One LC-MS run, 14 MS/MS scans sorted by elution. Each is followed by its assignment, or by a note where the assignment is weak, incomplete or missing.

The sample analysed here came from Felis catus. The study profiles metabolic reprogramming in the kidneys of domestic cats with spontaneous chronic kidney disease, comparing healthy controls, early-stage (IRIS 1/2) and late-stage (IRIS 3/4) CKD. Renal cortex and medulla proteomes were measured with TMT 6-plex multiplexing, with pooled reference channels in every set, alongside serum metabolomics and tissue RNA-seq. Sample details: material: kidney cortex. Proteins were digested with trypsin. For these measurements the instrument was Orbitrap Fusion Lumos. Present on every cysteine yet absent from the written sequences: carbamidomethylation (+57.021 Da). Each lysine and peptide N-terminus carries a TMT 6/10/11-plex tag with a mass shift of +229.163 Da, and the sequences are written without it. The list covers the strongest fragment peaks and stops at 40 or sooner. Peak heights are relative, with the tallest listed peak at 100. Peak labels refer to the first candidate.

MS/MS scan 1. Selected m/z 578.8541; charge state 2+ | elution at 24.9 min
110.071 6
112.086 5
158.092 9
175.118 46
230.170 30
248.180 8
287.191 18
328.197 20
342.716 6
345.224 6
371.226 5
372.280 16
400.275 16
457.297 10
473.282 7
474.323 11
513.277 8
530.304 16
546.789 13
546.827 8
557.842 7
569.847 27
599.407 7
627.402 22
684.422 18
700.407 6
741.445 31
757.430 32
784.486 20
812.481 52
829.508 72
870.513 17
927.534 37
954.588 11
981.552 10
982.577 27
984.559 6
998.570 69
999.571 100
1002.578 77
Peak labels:
112.086 → immonium R-NH3
158.092 → y1-NH3
175.118 → y1
230.170 → tag ion
287.191 → b1
372.280 → a2
400.275 → b2
473.282 → y4
569.847 → p-H2O²⁺
684.422 → b6
757.430 → y8
870.513 → y9
954.588 → a9
982.577 → b9
Candidates:
* GLVGGAVAQR, 45%
* GLVGAGVAQR, 10%
* none of these, 45%
Two adjacent residues could be the other way round.
Observed mass: 1155.694 Da

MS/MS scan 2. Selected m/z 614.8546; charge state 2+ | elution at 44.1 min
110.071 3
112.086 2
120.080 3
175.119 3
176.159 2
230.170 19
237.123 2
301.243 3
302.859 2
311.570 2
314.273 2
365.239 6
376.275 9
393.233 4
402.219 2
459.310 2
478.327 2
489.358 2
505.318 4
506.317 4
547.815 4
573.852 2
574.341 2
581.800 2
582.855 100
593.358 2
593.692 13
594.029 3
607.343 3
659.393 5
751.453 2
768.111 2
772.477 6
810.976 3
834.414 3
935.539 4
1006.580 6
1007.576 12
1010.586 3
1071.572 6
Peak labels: nothing assigned
Candidates: no confident match
Observed mass: 1227.695 Da

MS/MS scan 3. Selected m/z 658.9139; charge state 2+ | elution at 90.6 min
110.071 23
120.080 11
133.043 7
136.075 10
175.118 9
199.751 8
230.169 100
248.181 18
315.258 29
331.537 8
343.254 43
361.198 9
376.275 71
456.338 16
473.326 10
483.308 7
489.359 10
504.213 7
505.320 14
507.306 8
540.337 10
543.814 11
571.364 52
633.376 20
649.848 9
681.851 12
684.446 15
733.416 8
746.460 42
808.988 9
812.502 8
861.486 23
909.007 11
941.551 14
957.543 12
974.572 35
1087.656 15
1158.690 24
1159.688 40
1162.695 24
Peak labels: nothing assigned
Candidates: unidentified
Observed mass: 1315.813 Da

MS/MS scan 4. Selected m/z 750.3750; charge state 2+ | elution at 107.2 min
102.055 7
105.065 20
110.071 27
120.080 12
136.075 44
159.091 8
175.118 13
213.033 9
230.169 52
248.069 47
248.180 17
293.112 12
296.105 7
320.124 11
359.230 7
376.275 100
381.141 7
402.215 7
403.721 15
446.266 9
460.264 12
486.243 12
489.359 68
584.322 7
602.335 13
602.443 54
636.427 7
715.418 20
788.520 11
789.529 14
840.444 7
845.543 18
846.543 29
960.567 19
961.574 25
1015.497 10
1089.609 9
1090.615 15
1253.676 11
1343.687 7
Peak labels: nothing assigned
Candidates: no peptide assigned
Observed mass: 1498.735 Da

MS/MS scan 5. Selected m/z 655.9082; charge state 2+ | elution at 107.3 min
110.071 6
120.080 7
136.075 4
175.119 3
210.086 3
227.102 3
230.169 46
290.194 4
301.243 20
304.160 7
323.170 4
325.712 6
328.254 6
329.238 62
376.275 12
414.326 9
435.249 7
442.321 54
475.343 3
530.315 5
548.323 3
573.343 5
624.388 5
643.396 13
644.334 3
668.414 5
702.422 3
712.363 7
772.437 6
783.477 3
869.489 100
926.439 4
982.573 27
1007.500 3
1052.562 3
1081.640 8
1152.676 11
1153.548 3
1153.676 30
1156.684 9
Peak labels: nothing assigned
Candidates: none found
Observed mass: 1309.802 Da

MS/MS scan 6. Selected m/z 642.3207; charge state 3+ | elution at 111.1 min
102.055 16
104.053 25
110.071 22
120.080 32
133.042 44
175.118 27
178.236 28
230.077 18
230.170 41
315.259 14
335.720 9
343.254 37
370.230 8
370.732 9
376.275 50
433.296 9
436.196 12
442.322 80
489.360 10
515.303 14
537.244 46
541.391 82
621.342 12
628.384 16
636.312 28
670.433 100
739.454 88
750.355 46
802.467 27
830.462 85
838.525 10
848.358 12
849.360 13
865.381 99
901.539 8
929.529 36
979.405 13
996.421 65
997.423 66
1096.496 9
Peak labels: nothing assigned
Candidates: unidentified
Observed mass: 1923.940 Da

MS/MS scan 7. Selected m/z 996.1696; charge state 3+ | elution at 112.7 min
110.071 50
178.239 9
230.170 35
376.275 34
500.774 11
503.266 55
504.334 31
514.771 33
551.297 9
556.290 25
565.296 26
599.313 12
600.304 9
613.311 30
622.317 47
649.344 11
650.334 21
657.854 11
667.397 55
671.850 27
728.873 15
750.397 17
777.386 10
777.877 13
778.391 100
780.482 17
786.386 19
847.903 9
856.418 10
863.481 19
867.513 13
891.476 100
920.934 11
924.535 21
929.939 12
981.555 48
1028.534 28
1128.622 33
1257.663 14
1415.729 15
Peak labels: nothing assigned
Candidates: unassigned
Observed mass: 2985.487 Da

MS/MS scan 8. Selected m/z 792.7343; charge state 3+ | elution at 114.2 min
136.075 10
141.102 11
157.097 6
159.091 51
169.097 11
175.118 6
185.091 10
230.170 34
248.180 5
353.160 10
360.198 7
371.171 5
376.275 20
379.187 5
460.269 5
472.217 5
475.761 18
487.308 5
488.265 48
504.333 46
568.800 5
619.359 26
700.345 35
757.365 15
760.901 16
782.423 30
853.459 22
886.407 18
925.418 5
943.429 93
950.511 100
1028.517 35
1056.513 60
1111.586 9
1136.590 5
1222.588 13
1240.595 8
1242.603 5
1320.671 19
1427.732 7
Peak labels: nothing assigned
Candidates: not identified
Observed mass: 2375.181 Da

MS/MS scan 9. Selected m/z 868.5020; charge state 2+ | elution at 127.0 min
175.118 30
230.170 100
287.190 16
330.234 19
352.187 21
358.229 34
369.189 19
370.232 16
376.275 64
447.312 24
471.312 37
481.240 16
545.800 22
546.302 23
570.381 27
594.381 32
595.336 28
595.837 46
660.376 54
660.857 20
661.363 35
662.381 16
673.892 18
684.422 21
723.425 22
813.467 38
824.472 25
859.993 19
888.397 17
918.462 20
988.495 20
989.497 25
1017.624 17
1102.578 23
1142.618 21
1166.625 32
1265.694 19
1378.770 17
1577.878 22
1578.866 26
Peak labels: nothing assigned
Candidates: none found
Observed mass: 1734.989 Da

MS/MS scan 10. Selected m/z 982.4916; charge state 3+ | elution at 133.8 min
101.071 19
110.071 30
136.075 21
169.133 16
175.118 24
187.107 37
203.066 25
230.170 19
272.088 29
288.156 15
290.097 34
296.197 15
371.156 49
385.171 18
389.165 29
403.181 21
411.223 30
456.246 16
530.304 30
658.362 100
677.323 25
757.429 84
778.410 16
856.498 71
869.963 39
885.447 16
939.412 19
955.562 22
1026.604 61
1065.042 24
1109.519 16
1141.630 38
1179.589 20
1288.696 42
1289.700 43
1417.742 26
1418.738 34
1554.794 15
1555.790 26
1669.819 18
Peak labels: nothing assigned
Candidates: unassigned
Observed mass: 2944.453 Da

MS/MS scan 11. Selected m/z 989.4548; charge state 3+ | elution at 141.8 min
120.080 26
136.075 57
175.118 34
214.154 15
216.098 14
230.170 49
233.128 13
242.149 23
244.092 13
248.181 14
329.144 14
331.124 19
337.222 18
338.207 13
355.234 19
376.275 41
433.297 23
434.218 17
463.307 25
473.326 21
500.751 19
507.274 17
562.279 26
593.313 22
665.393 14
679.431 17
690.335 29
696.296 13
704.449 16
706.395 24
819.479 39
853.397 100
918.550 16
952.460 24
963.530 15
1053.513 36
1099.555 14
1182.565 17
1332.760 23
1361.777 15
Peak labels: nothing assigned
Candidates: none found
Observed mass: 2965.343 Da

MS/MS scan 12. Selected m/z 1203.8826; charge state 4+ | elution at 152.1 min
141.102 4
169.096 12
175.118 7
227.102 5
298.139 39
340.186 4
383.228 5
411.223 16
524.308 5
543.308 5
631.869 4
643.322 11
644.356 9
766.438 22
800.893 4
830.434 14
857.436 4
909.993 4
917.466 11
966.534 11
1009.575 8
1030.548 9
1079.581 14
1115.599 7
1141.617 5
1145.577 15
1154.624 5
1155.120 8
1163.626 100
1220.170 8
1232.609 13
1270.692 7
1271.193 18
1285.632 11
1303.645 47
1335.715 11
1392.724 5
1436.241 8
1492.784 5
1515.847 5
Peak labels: nothing assigned
Candidates: unknown
Observed mass: 4811.501 Da

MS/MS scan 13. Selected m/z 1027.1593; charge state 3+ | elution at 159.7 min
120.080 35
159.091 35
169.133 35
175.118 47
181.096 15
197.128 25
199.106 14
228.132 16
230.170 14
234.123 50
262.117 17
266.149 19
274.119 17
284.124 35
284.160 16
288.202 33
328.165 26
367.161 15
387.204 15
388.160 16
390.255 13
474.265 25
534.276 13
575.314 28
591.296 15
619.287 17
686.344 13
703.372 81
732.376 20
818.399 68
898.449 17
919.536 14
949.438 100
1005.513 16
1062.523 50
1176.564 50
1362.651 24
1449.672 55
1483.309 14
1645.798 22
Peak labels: nothing assigned
Candidates: unidentified
Observed mass: 3078.456 Da

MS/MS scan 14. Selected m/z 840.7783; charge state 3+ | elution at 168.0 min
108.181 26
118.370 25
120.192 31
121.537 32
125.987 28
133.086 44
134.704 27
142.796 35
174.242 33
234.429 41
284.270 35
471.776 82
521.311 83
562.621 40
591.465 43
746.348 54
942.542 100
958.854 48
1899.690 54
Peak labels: nothing assigned
Candidates: no peptide assigned
Observed mass: 2519.313 Da